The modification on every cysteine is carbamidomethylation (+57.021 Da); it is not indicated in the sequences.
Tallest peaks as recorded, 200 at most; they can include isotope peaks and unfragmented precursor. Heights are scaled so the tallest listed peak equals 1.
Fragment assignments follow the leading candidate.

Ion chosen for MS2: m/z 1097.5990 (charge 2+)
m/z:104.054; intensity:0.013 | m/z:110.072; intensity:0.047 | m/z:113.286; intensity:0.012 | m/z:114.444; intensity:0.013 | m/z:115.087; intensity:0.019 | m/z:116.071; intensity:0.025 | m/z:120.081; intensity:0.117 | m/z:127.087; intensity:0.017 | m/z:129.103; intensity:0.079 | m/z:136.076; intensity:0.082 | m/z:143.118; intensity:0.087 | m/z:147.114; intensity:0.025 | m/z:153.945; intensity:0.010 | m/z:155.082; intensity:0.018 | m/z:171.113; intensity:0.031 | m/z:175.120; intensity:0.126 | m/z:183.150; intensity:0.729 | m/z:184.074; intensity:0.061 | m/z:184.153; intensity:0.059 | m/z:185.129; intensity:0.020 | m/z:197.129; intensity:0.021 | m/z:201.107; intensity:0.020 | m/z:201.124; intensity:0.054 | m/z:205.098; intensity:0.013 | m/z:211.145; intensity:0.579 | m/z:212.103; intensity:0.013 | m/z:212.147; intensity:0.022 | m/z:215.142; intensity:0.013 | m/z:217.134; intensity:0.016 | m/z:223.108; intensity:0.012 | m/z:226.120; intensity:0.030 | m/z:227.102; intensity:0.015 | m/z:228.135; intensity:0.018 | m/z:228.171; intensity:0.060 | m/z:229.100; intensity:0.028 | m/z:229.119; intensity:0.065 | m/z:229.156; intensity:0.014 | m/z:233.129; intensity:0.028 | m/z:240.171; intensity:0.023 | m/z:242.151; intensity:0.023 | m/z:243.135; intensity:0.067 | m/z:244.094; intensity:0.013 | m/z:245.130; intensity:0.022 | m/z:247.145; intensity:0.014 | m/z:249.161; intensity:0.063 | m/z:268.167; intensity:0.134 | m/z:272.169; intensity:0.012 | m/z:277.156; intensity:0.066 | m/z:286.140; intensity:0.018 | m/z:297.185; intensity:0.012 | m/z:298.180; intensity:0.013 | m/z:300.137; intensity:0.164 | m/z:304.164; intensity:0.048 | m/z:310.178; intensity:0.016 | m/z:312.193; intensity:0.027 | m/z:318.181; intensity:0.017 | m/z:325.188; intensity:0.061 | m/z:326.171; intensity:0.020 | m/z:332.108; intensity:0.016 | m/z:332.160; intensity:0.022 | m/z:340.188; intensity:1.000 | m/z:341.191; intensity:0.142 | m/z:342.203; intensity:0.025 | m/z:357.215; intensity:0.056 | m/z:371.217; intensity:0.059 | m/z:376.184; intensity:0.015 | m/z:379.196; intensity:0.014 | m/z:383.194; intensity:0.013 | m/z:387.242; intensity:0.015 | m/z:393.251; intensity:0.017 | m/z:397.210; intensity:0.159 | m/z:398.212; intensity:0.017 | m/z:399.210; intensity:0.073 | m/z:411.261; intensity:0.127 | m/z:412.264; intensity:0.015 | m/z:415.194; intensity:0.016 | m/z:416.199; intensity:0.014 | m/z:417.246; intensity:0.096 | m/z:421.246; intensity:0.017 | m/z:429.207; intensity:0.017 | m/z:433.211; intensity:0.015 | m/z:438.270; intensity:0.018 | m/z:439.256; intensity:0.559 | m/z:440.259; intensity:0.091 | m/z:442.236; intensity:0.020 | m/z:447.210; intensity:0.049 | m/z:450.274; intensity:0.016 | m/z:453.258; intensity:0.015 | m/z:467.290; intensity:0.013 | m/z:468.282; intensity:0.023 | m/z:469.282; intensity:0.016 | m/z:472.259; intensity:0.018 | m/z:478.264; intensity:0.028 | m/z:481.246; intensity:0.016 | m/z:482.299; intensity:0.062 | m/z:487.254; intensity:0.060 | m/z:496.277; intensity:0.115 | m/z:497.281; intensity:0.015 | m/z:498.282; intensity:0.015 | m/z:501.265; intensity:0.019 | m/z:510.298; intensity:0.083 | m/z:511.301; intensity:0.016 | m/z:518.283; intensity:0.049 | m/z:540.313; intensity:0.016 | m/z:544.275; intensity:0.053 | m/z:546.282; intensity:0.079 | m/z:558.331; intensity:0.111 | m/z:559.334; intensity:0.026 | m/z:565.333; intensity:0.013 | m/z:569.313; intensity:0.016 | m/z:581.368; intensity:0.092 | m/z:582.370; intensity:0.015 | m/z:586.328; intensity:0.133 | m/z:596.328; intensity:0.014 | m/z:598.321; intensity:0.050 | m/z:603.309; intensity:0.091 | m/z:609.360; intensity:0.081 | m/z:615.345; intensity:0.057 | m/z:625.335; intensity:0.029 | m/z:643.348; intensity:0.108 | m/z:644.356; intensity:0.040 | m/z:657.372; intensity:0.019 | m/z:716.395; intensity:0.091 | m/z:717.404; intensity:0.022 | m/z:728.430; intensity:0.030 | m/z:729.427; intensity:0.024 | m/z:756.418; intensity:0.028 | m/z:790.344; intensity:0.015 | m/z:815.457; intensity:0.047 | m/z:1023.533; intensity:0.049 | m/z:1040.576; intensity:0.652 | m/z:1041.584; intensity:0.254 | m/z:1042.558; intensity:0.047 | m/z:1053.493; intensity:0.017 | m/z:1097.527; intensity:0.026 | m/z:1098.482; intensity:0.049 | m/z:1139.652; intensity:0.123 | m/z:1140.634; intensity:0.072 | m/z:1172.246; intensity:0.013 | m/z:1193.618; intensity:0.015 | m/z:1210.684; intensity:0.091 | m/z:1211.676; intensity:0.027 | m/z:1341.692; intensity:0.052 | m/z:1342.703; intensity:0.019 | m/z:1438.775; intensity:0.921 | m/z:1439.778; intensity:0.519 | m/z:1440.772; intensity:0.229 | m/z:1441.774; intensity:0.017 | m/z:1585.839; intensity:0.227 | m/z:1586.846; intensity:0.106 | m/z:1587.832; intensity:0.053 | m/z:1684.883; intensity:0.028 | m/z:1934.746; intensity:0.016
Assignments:
- y1 +R, 175.12
- y2 +E, 304.16
- y3 +L, 417.25
- y4 +E, 546.28
- y5 +G, 603.31
- y6 +L, 716.40
- y7 +V, 815.46
- y9 +PQ, 1040.58
- y10 +V, 1139.65
- y11 +A, 1210.68
- y13 +PM, 1438.78
- y14 +F, 1585.84
- y15 +V, 1684.88
- b2 +GI, 171.11
- b3 +P, 268.17
- b5 +IE, 510.30
- b6 +V, 609.36
- b7 +F, 756.42
- y9-NH3, 1023.53
- a2, 143.12
- a3, 240.17
- a5, 482.30
- a6, 581.37
- a7, 728.43
- int PMA, 300.14
- int VPQ, 325.19
- int PIE, 340.19
- int IEV, 342.20
- int PMAV, 399.21
- int PQVL, 438.27
- int PIEV, 439.26
- int FPMA, 447.21
- int PIEVF, 586.33
- M immonium, 104.05
- F immonium, 120.08
- int PIE iso1, 341.19
- int PIEV iso1, 440.26
- b5 iso1, 511.30
- a6 iso1, 582.37
- y6 iso1, 717.40
- a7 iso1, 729.43
- y9 iso1, 1041.58
- y13 iso1, 1439.78
- y13 iso2, 1440.77
- y13 iso3, 1441.77
- y14 iso1, 1586.85
Ranking:
1. GIPIEVFPMAVPQVLGELER [98%]
Modified residues: none | Molecular formula: C101H164N24O28S | Monoisotopic mass: 2193.1868 Da | Precursor error: -1.5 ppm | Matched intensity: 60% | Cleavages seen: 15 of 19 | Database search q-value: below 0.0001 | Precursor neutral mass: 2193.183 Da | Order not fixed by the main ion series: G1-I2, I4-E5, P8-M9, P12-Q13

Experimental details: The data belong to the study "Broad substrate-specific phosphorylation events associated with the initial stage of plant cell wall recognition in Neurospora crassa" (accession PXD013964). Sample organism: Neurospora crassa. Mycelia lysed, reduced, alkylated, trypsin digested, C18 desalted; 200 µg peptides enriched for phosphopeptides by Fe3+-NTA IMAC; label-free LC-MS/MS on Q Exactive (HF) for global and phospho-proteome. Protease used: trypsin.